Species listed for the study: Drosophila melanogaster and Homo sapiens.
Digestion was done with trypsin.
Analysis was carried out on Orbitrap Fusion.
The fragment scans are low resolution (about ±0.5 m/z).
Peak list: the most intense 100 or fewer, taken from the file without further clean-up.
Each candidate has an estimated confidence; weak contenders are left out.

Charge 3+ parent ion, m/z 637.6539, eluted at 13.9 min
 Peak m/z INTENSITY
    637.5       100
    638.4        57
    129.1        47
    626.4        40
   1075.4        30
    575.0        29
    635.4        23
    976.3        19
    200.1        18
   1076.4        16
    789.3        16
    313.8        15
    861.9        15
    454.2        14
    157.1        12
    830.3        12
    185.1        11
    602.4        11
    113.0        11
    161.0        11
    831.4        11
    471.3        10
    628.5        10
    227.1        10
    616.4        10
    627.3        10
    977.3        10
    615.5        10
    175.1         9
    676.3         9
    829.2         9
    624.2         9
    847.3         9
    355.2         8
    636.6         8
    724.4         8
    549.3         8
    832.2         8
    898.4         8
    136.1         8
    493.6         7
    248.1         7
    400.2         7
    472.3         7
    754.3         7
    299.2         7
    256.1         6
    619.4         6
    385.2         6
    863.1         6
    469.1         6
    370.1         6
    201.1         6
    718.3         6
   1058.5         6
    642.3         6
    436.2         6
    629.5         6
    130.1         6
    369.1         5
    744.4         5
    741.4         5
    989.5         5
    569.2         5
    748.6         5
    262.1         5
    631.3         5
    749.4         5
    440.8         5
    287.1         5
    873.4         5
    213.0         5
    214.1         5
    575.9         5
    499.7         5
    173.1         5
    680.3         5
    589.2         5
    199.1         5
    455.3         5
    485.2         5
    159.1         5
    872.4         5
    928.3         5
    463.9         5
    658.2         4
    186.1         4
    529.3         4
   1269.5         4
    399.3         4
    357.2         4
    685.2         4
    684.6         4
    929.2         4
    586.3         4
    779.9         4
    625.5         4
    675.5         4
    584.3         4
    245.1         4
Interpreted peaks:
mz,ion
157.1,y1-H2O
161.0,a2
175.1,y1
313.8,y5++
400.2,y3
463.9,y8++
529.3,y4
575.0,y15+++
626.4,y5
627.3,y5 isotope
635.4,y11++
642.3,b6
754.3,y6
861.9,y15++
1269.5,y11
Candidate: GMPEKVPMDTAQPEKPR (99%)
PTMs: none
Molecular formula: C81H135N23O26S2
Share of listed intensity explained: 20%
Backbone bonds with an ion: 8 of 16
Source protein: Negative elongation factor E (Nelf-E, P92204)
Species: Drosophila melanogaster
Precursor neutral mass: 1909.940 Da
Order taken from the database: G1-M2, P3-V6, P7-D9, T10-A11, K15-P16